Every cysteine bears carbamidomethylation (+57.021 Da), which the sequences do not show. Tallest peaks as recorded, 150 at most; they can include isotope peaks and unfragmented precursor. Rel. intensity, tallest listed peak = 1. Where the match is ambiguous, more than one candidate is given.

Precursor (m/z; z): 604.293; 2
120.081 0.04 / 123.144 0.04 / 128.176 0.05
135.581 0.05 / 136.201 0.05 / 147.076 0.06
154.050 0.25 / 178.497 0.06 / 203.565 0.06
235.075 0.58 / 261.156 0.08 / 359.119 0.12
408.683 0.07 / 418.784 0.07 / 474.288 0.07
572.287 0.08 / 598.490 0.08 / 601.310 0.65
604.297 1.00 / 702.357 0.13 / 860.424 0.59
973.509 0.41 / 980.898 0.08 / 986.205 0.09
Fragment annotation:
- y3, 261.16
- y6, 601.31
- y7, 702.36
- y9, 860.42
- y10, 973.51
- b2, 235.08
- precursor^2, 604.30
Best candidate: SM(ox)IGTTPGWGGK 90%
PTMs: oxidation on M2 | Formula: C52H82N14O17S | Calculated mass: 1206.5703 Da | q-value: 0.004 | Observed mass: 1206.571 Da | Termini: one end was not made by the enzyme | Residues whose order the peaks leave open: S1-M2, G4-T5, P7-W9, G10-K12

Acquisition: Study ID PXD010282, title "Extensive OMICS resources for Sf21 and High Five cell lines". Species listed for the study: Spodoptera frugiperda and Trichoplusia ni. The peptides result from digestion with trypsin. Multiply charged fragments may be listed at their singly charged m/z, since the data were charge-deconvoluted.